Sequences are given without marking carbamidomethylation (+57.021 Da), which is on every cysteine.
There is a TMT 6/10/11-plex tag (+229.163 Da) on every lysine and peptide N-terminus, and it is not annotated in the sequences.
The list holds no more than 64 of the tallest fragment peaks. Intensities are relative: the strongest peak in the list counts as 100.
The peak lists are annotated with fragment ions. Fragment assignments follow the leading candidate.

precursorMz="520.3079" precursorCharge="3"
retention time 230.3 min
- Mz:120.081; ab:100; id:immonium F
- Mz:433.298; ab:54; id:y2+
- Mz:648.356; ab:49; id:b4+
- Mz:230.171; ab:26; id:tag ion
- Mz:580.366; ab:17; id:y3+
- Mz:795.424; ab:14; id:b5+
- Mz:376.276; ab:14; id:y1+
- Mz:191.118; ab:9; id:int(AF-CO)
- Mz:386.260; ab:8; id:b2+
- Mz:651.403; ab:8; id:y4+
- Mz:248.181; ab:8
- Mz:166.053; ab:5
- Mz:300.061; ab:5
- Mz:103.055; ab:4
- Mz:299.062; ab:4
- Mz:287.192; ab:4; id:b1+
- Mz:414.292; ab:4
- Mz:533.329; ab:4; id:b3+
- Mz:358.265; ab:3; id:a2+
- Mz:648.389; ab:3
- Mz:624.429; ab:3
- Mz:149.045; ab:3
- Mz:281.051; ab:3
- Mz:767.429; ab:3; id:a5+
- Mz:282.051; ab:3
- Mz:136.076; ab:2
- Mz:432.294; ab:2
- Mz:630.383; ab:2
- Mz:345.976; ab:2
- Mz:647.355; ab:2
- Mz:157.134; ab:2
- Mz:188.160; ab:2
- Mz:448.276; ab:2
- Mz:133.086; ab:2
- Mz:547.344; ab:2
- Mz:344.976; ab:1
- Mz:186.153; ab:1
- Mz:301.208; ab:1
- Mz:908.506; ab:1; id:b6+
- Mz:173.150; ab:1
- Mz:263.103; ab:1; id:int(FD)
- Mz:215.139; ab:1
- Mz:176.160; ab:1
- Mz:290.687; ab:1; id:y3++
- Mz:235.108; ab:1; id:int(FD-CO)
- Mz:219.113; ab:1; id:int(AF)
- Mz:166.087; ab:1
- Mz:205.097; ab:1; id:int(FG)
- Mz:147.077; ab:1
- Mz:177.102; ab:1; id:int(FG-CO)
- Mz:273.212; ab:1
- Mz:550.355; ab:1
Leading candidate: GVFDFLAFGK, very strong
PTMs: only the fixed ones
Formula: C71[13C]8H117N13[15N]2O17
Calculated monoisotopic mass: 1557.8961 Da
Cleavages seen: 9 of 9
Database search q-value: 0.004
Measured neutral mass: 1557.902 Da
Cleavage: one end was not made by the enzyme

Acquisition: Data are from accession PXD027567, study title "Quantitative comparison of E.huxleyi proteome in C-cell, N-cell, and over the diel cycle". The origin of the sample is Emiliania huxleyi. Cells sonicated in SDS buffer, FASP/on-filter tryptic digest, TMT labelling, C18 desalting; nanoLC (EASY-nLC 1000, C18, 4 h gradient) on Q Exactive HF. The peptides come from proteins digested with trypsin. The fragmentation method was HCD, and the measurements were made on Q Exactive HF.